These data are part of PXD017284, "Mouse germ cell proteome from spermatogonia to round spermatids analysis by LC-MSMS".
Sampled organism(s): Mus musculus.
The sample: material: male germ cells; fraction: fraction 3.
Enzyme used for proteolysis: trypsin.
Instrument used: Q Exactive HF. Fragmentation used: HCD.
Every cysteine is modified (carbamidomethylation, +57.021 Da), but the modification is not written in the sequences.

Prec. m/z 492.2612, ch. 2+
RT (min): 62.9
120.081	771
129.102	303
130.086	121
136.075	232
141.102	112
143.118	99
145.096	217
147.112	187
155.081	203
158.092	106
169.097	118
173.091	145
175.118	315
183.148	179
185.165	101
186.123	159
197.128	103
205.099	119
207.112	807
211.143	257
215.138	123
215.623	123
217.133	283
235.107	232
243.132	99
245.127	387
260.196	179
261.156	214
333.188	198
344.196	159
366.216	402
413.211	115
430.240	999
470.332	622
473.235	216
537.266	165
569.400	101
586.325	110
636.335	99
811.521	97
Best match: SFLVFENK, 0.99
Modifications: none
Chemical formula: C47H70N10O13
Mass error: -4.6 ppm
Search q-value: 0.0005
Protein's organism: Mus musculus
Neutral mass: 982.508 Da
Fragment matches:
immonium F 120.081
y1-H2O 129.102
y1-NH3 130.086
y1 147.112
a2 207.112
b2 235.107
y2 261.156
y4 537.266
y5 636.335